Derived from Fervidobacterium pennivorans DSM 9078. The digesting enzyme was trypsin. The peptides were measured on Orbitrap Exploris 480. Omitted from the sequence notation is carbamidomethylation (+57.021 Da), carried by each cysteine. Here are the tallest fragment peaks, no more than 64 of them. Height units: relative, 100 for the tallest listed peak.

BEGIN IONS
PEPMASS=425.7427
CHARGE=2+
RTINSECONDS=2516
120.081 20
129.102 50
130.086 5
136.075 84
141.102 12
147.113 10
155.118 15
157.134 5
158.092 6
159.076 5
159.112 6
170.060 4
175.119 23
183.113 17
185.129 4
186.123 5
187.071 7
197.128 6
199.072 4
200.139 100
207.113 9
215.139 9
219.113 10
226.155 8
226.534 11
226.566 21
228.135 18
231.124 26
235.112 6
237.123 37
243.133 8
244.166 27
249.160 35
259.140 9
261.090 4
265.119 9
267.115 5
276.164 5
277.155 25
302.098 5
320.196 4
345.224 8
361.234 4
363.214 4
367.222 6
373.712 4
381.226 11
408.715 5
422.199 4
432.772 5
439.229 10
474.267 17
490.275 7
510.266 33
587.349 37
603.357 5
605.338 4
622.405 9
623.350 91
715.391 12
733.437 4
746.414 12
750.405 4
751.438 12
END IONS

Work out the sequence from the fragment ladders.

A precursor at m/z 425.7427 with charge 2+ means a neutral mass of 849.471 Da.

Here is the y series, read from the C-terminus and starting from water plus a proton (19.018):
y1 175.119: +156.101 = R
y2 276.164: +101.045 = T
y3 439.229: +163.065 = Y
y4 510.266: +71.037 = A
y5 623.350: +113.084 = L/I
From the last y ion up to MH+: 227.13 = perhaps A + R, or L/I + N, or Q + V (order unknown)

So far the sequence reads <227.13>LAYTR, with masses in place of the unread parts. Each L may be isoleucine.

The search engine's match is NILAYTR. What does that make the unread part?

227.13 Da is NI, whose residues add up to 227.127.
Total: 849.471 Da calculated, 849.471 Da from the precursor.

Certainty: 98%
Labelled peaks:
Imm-Y: 136.08
y_1-NH3: 158.09
y_1: 175.12
a_2: 200.14
b_2: 228.14
y_2-NH3: 259.14
y_2: 276.16
y_3-NH3: 422.20
y_3: 439.23
y_4: 510.27
y_5-H2O: 605.34
y_5: 623.35